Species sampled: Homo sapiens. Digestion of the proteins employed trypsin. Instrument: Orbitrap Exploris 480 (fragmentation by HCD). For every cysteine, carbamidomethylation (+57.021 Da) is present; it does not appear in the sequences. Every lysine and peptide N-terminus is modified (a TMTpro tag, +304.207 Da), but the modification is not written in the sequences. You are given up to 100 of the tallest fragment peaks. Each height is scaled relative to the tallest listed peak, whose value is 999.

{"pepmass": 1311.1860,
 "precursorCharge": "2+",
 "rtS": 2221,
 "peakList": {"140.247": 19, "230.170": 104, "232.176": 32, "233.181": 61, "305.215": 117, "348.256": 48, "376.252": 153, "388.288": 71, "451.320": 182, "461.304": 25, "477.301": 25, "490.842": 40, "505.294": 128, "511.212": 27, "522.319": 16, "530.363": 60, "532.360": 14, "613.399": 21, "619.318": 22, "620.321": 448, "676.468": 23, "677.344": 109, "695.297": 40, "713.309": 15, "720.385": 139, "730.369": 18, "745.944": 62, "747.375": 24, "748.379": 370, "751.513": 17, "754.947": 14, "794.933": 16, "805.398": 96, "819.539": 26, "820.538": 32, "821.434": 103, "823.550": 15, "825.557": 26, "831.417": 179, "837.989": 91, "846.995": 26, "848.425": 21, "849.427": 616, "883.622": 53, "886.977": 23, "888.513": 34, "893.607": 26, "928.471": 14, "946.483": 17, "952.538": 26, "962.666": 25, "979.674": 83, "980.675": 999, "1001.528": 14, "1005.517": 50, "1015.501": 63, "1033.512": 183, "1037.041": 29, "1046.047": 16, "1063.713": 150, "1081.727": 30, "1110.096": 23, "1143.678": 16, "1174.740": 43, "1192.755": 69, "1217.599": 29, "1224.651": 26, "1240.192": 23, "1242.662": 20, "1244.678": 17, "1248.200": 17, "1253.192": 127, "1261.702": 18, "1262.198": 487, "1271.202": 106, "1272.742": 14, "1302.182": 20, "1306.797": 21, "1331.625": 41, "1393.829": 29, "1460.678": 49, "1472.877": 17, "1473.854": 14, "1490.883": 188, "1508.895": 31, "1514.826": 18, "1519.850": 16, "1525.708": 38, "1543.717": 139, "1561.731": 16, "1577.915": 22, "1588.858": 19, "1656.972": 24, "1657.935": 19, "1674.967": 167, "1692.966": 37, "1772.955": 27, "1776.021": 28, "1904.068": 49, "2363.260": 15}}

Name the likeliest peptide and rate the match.
  AEDGATPSPSNET[Phospho]PKK, high, 99%

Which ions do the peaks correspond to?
[(305.215, "intact tag"), (348.256, "a1+"), (376.252, "b1+"), (451.320, "y1+"), (477.301, "a2+"), (505.294, "b2+"), (530.363, "int(PK)"), (620.321, "b3+"), (677.344, "b4+"), (720.385, "a5+"), (730.369, "b5-H2O+"), (745.944, "y8-H3PO4++"), (748.379, "b5+"), (794.933, "y8++"), (821.434, "a6+"), (831.417, "b6-H2O+"), (837.989, "y10-H3PO4++"), (849.427, "b6+"), (883.622, "y2+"), (886.977, "y10++"), (888.513, "y11-H3PO4++"), (928.471, "b7-H2O+"), (946.483, "b7+"), (952.538, "y13-H3PO4++"), (962.666, "y3-H2O+"), (980.675, "y3+"), (1001.528, "y13++"), (1005.517, "a8+"), (1015.501, "b8-H2O+"), (1033.512, "b8+"), (1037.041, "b15-H3PO4++"), (1063.713, "y4-H3PO4+"), (1143.678, "y4-H2O+"), (1192.755, "y5-H3PO4+"), (1217.599, "b10+"), (1262.198, "precursor-H3PO4++"), (1302.182, "precursor-H2O++"), (1306.797, "y6-H3PO4+"), (1393.829, "y7-H3PO4+"), (1460.678, "b12+"), (1490.883, "y8-H3PO4+"), (1543.717, "b13-H3PO4+"), (1577.915, "y9-H3PO4+"), (1588.858, "y8+"), (1674.967, "y10-H3PO4+"), (1772.955, "y10+"), (1776.021, "y11-H3PO4+"), (1904.068, "y13-H3PO4+")]

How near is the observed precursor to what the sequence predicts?
Referenced to the computed m/z of 1311.1856, the error is +0.3 ppm.

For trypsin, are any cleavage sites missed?
No cut occurred after K15, so the count is 1.

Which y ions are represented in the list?
y1, y2, y3, y8, y10 and y13.